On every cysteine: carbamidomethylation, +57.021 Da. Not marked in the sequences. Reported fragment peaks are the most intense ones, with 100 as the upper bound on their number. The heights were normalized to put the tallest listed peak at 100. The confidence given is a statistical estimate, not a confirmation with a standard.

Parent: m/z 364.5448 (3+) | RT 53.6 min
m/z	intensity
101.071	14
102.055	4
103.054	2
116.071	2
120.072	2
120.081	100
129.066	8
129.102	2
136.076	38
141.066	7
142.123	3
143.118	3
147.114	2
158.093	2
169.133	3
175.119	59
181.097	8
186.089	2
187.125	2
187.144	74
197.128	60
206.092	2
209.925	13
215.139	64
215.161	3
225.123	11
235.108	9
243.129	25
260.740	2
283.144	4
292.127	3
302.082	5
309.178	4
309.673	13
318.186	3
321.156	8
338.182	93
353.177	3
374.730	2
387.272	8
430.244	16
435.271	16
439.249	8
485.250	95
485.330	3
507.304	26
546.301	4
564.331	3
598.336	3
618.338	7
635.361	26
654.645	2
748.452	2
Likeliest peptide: TIEIQGFKR [very strong]
Modified residues: none | Molecular formula: C49H82N14O14 | Calculated mass: 1090.6135 Da | Error: -0.8 ppm | Matched intensity: 55% | Measured neutral mass: 1090.613 Da
Peaks accounted for: 175.119 y1+ | 507.304 y4+ | 635.361 y5+ | 318.186 y5++ | 748.452 y6+ | 374.730 y6++ | 439.249 y7++ | 215.139 b2+ | 158.093 y1-NH3+ | 618.338 y5-NH3+ | 309.673 y5-NH3++ | 430.244 y7-H2O++ | 197.128 b2-H2O+ | 187.144 a2+ | 186.089 int QG | 101.071 Imm-Q | 102.055 Imm-E | 120.081 Imm-F

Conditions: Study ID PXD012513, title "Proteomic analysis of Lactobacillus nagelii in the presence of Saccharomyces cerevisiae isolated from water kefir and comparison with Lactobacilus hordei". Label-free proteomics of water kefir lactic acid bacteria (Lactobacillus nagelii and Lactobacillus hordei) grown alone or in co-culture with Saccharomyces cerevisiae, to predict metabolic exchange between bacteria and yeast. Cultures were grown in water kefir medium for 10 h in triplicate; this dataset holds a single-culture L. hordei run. Experimental condition: organism: Liquorilactobacillus hordei; strain: TMW 1.1822; material: whole culture cells; treatment: none (single culture); time: 10 hour; medium: water kefir medium. The sample was digested using trypsin. Spectra were acquired by HCD fragmentation; the instrument was Q Exactive HF.